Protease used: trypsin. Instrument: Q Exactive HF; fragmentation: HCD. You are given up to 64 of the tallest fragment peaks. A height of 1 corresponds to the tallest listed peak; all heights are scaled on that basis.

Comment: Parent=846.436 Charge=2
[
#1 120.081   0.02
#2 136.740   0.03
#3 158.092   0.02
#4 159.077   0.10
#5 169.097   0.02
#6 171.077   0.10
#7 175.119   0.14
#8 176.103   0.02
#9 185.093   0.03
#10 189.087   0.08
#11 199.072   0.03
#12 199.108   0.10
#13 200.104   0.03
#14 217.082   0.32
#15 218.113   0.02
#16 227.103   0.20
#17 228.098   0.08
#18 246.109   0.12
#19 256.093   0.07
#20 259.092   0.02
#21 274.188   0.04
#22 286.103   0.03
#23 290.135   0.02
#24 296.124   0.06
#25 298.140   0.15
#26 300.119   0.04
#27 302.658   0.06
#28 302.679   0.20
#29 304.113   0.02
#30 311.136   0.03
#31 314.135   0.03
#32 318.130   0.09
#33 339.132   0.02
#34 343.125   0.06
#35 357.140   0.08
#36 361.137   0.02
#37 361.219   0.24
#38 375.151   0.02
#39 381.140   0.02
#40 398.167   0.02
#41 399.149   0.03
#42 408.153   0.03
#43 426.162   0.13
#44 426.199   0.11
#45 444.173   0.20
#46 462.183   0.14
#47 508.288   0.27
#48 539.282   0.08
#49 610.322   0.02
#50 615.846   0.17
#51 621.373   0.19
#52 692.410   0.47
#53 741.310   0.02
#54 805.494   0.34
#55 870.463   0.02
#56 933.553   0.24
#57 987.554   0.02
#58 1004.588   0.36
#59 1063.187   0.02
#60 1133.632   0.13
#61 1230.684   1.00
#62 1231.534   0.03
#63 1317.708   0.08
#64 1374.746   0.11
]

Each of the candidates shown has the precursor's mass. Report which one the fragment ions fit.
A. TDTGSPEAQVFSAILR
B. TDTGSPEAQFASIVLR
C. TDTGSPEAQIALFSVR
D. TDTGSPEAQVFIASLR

Candidate C.

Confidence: 99%
Fragment matches:
mz,ion
1230.684,y11
692.410,y6
1004.588,y9
805.494,y7
217.082,b2
508.288,y4
933.553,y8
361.219,y3
227.103,internal PE
444.173,b5-H2O
621.373,y5
615.846,y11++
298.140,internal PEA
175.119,y1
462.183,b5
1133.632,y10
246.109,internal TGS
1374.746,y13
426.199,internal PEAQ
199.108,internal PE-CO
159.077,internal TG
318.130,b3
357.140,b4-H2O
189.087,a2
1317.708,y12
228.098,internal TGS-H2O
539.282,internal PEAQI
296.124,internal SPE-H2O
300.119,b3-H2O
274.188,y2
314.135,internal SPE
200.104,internal AQ
185.093,internal SP
199.072,b2-H2O
375.151,b4
610.322,internal PEAQIA
987.554,y9-NH3
290.135,a3
158.092,y1-NH3
120.081,Imm-F
361.137,internal DTGS
741.310,b8-H2O